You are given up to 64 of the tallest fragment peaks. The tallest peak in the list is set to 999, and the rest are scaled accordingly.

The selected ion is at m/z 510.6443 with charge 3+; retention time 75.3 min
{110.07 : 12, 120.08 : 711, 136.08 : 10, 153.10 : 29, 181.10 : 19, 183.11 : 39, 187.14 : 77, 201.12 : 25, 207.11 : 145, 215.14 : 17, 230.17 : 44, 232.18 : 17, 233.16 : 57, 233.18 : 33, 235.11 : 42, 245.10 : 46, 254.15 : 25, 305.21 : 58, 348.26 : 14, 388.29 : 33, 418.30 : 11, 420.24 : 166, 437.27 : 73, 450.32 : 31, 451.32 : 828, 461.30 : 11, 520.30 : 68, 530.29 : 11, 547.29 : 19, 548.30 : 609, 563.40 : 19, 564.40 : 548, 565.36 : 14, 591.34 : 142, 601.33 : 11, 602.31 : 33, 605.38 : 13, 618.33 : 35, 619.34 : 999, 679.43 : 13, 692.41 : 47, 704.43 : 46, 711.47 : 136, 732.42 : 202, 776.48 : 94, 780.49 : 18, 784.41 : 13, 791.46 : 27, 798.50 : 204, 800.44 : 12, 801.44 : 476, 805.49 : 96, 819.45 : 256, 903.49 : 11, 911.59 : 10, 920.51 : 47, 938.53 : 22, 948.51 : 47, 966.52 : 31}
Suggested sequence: (tmtpro)-DQALSFLK(tmtpro) 99%
Elemental formula: C58[13C]14H118N12[15N]4O19
Calculated monoisotopic mass: 1528.9110 Da
Backbone bonds with an ion: 7 of 7
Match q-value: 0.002
From protein: ADP/ATP translocase 1 (Slc25a4, Q05962)
Residues: 3-10
Taxon: Rattus norvegicus
Order not shown by the fragments: none
Peak annotations: 451.32 is y1, 564.40 is y2, 711.47 is y3, 798.50 is y4, 911.59 is y5, 420.24 is b1, 548.30 is b2, 619.34 is b3, 732.42 is b4, 819.45 is b5, 966.52 is b6, 780.49 is y4-H2O, 530.29 is b2-H2O, 601.33 is b3-H2O, 602.31 is b3-NH3, 801.44 is b5-H2O, 948.51 is b6-H2O, 520.30 is a2, 591.34 is a3, 704.43 is a4, 791.46 is a5, 938.53 is a6, 183.11 is int(LS-H2O), 201.12 is int(LS), 207.11 is int(SF-CO), 235.11 is int(SF), 120.08 is F immonium, 305.21 is cleaved tag

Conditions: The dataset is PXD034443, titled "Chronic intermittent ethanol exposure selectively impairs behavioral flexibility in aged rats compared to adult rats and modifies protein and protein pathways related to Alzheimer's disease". The analysed material came from Rattus norvegicus. Conditions of this sample: material: hippocampus; time: aged (70 weeks old at start); tmt mix: ethanol gavage and water gavage rats; fraction: 11. Proteins were cut into peptides with trypsin. Acquisition instrument: Q Exactive HF.